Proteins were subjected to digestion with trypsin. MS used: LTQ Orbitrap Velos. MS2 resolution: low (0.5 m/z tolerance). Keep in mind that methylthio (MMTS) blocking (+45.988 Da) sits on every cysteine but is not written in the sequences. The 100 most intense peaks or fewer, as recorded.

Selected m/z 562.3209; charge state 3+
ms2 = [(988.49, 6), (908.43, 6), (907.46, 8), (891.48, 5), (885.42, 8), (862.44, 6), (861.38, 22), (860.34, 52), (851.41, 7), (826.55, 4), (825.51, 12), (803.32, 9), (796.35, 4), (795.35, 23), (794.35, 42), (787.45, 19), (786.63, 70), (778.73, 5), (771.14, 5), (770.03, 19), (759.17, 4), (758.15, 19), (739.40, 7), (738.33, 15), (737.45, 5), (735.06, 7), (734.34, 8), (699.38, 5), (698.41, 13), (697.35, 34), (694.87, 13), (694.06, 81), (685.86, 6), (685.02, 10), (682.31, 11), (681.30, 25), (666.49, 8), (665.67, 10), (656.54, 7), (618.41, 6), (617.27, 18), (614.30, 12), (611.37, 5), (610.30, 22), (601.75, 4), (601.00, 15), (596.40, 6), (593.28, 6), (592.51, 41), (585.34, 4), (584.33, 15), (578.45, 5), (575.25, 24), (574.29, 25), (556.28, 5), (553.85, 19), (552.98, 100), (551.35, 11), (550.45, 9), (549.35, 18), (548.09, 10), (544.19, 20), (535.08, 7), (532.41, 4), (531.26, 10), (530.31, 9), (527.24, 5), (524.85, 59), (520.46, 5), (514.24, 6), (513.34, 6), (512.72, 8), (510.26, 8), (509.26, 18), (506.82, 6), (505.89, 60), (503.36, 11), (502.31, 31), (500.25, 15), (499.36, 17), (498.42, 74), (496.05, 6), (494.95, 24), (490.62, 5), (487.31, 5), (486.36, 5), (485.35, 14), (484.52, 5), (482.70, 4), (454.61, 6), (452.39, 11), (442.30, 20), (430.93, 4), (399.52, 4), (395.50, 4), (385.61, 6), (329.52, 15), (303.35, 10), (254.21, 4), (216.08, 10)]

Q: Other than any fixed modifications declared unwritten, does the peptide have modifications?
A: Negative.

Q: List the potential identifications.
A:
- IGKGEVIKGWDQGVAK	0.90

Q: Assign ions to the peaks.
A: y13++ (694.06), y15++ (786.63), y14+++ (505.89), y15+++ (524.85), y8 (860.34), b11++ (592.51), b7 (697.35), y5 (502.31), y9++ (494.95), y8 iso1 (861.38), y14++ (758.15), b15++ (770.03), y6 (617.27), b6 (584.33), y11++ (601.00), b7 iso1 (698.41), b8 (825.51), y5 iso1 (503.36), y10++ (551.35), b13++ or y13-H2O++ (685.02), y12++ (665.67), y7 (803.32), b14++ (734.34), y9 (988.49), y6 iso1 (618.41), b8 iso1 (826.55), b6 iso1 (585.34)

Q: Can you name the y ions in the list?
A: y5, y6, y7, y8, y9, y10, y11, y12, y13, y14 and y15.

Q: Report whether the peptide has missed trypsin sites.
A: Missed sites: 2, after K3 and K8.